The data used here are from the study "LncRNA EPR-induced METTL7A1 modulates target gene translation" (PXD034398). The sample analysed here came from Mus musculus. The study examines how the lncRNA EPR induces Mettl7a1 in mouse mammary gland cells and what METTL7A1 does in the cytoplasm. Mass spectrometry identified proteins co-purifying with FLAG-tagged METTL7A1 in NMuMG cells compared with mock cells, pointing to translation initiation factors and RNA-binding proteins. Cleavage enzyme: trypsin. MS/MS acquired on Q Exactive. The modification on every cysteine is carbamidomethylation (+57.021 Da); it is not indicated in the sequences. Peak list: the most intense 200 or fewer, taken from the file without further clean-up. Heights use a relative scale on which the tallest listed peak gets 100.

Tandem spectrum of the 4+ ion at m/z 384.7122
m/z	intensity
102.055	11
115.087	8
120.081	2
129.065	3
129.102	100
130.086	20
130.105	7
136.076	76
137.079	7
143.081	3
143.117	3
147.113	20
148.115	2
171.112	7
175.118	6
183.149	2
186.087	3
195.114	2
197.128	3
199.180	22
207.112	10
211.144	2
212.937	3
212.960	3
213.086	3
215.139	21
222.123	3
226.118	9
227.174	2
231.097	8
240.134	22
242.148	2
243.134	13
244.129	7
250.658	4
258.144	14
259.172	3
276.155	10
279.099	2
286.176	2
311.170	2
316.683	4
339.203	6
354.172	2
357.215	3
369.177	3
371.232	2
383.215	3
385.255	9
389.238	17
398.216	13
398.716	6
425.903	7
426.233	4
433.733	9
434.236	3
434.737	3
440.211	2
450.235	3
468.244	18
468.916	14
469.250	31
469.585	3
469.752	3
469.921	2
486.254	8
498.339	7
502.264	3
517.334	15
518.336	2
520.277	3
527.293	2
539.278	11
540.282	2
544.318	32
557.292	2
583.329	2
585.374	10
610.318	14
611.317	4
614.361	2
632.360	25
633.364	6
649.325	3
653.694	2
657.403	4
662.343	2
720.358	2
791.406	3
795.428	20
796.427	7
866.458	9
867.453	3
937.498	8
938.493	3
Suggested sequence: LEEKVAAYDKLEK
Confidence in the match: very high, 99%
Modifications: none; Formula: C69H114N16O23; Intensity explained: 65%; Bonds covered: 9 of 12; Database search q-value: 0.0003; From protein: Myosin-9 (Myh9, Q8VDD5); Position in protein: 1401-1413; Taxon: Mus musculus
Ion assignments: y1 (147.113) | y2 (276.155) | y3 (389.238) | y4 (517.334) | y4++ (259.172) | y5 (632.360) | y5++ (316.683) | y6 (795.428) | y6++ (398.216) | y7 (866.458) | y7++ (433.733) | y8 (937.498) | y8++ (469.250) | b2 (243.134) | y1-H2O (129.102) | y1-NH3 (130.086) | y2-H2O (258.144) | y3-H2O (371.232) | y4-NH3++ (250.658) | a2 (215.139) | internal AA-CO (115.087) | internal AA (143.081) | internal VA-CO (143.117) | internal VA (171.112) | internal VAA (242.148) | internal DK (244.129) | internal YD (279.099) | internal EKV-H2O (339.203) | internal EKV (357.215) | internal EEKV (486.254) | internal YDKL (520.277) | immonium E (102.055) | immonium Y (136.076) | y1-H2O 13C (130.105) | immonium Y 13C (137.079) | y1 13C (148.115) | y6++ 13C (398.716) | y7++ 13C (434.236) | y7++ 13C2 (434.737) | y8++ 13C (469.752) | y4 13C (518.336) | y5 13C (633.364) | y6 13C (796.427) | y7 13C (867.453) | y8 13C (938.493)